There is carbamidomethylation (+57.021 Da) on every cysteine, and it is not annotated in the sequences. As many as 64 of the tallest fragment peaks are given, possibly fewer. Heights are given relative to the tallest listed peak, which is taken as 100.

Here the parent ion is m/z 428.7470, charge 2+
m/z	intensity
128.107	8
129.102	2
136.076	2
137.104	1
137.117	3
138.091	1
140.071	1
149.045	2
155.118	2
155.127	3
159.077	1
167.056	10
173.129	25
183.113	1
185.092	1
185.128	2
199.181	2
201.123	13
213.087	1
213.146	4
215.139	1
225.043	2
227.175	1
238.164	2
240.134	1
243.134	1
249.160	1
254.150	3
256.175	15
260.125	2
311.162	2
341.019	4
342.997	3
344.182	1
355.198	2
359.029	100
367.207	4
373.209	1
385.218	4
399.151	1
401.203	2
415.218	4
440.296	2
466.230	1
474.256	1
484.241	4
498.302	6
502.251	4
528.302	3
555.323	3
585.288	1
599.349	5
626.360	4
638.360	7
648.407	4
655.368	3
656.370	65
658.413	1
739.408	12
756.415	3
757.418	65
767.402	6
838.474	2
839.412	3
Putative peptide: VTGTLETK[+8.0142] (confidence 0.99)
Elemental formula: C30[13C]6H65N7[15N]2O14
Theoretical neutral mass: 855.4793 Da
Precursor error: +0.2 ppm
Bond coverage: 7 of 7
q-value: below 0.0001
From protein: Non-selective voltage-gated ion channel VDAC2 (VDAC2, P45880)
Position in protein: 65-72
Organism: Homo sapiens
Matched peaks: 155.127 = y1 | 256.175 = y2 | 385.218 = y3 | 498.302 = y4 | 599.349 = y5 | 656.370 = y6 | 757.418 = y7 | 201.123 = b2 | 137.117 = y1-H2O | 238.164 = y2-H2O | 367.207 = y3-H2O | 638.360 = y6-H2O | 739.408 = y7-H2O | 183.113 = b2-H2O | 240.134 = b3-H2O | 173.129 = a2 | 159.077 = int(TG) | 215.139 = int(TL) | 243.134 = int(LE) | 260.125 = int(TGT) | 344.182 = int(TLE) | 373.209 = int(TGTL) | 401.203 = int(GTLE)

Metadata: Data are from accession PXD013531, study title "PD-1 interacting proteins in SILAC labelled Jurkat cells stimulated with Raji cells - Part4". The sample was prepared from Homo sapiens. Conditions of this sample: strain: Jurkat T cells with heavy-labelled Raji B cells; material: PD-1-OST affinity-purified complexes from cell lysate; extract: Strep-Tactin affinity purification. Enzymatic digestion was performed using trypsin. Instrument used: Orbitrap Fusion Lumos. Where isotope peaks gave a fragment's charge, it was converted to its singly charged m/z.